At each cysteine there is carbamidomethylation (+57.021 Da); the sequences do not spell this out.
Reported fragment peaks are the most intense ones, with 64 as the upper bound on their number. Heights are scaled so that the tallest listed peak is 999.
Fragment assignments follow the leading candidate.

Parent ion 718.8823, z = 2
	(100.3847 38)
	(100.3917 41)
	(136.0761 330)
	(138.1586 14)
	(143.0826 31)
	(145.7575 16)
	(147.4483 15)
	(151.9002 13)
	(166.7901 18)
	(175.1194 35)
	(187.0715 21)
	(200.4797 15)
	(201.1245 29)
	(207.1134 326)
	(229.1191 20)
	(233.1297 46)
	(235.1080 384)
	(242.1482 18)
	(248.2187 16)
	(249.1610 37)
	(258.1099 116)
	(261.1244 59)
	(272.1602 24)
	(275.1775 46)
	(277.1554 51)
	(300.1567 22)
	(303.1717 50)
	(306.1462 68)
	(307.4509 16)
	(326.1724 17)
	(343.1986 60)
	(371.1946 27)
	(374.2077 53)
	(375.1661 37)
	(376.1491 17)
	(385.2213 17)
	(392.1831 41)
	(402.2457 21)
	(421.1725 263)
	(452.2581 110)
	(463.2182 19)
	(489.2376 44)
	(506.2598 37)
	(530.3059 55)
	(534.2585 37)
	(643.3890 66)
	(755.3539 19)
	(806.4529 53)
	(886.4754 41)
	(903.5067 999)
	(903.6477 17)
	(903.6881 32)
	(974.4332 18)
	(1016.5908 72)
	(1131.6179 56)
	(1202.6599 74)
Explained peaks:
* 136.0761 = immonium Y
* 143.0826 = int AA
* 175.1194 = y1
* 187.0715 = int AD
* 201.1245 = int DI-28
* 207.1134 = a2
* 229.1191 = int DI
* 233.1297 = int PY-28
* 235.1080 = b2
* 242.1482 = int LQ
* 249.1610 = int YL-28
* 258.1099 = int AAD
* 261.1244 = int PY
* 277.1554 = int YL
* 300.1567 = int ADI
* 306.1462 = b3
* 326.1724 = int DIP
* 371.1946 = int AADI
* 374.2077 = int IPY
* 385.2213 = y3-17
* 402.2457 = y3
* 421.1725 = b4
* 452.2581 = y7^2+
* 489.2376 = int DIPY
* 506.2598 = a5
* 530.3059 = y4
* 534.2585 = b5
* 643.3890 = y5
* 806.4529 = y6
* 886.4754 = y7-17
* 903.5067 = y7
* 1016.5908 = y8
* 1131.6179 = y9
* 1202.6599 = y10
ID: YAADIPYLQNLR (secure)
Theoretical neutral mass: 1435.7460 Da; Cleavages seen: 9 of 11; Protein: Apolipoprotein B-100 isoform X1 (apobb.1, A0A1S3M8X5); Position in protein: 1209-1220; Protein's organism: Salmo salar

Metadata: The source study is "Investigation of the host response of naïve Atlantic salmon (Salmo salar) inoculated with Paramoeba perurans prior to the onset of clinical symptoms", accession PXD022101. The sample was sourced from Salmo salar. Sample details: material: blood serum. Proteins were cut into peptides with trypsin. Measured on Q Exactive (HCD).